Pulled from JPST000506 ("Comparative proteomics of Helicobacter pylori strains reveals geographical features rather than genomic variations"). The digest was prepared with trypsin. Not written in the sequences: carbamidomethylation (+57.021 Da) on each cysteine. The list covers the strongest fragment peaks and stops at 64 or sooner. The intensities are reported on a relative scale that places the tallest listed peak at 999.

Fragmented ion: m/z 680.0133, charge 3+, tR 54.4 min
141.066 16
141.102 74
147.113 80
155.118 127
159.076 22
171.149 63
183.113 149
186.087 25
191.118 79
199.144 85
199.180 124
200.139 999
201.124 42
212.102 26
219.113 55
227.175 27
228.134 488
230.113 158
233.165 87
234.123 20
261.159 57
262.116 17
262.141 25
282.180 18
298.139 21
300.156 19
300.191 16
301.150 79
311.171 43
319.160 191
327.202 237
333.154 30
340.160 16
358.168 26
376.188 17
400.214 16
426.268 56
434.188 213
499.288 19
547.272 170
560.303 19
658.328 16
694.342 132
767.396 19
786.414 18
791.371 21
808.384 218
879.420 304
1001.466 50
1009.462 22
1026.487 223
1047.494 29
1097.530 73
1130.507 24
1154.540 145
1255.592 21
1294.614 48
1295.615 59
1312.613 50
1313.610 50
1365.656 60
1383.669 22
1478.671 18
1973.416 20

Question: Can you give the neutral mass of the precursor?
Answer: Neutral mass: 2037.018 Da; formula: (m/z − 1.00728) × 3.

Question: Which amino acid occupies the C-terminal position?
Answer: Lysine, symbol K.

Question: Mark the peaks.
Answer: 147.113 y1, 262.141 y2, 319.160 y3, 434.188 y4, 547.272 y5, 694.342 y6, 808.384 y7, 879.420 y8, 1026.487 y9, 1097.530 y10, 1154.540 y11, 1255.592 y12, 1312.613 y13, 1383.669 y14, 228.134 b2, 327.202 b3, 426.268 b4, 301.150 y3-H2O, 1009.462 y9-NH3, 1294.614 y13-H2O, 1365.656 y14-H2O, 200.139 a2, 141.066 internal GT-H2O, 159.076 internal GT, 171.149 internal VV-CO, 183.113 internal VT-H2O, 186.087 internal AN, 191.118 internal AF-CO, 199.144 internal VV, 201.124 internal VT, 212.102 internal TQ-H2O, 219.113 internal AF, 230.113 internal TQ, 233.165 internal FL-CO, 234.123 internal NF-CO, 261.159 internal FL, 262.116 internal NF, 282.180 internal VVT-H2O, 300.191 internal VVT, 333.154 internal FAN, 358.168 internal TQAG, 376.188 internal FLD, 400.214 internal VTQA, 1295.615 y13-H2O 13C, 1313.610 y13 13C

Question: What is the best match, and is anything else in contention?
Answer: NIVVTQAGTGAFANFLDGDK, probability 99%

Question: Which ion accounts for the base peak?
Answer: m/z: 200.139 | Ion: a2 | Description: the first 2 residues (NI), charge 1+, minus CO

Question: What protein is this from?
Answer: Flagellar hook protein FlgE (flgE, P50610, Helicobacter pylori), residues 336 to 355.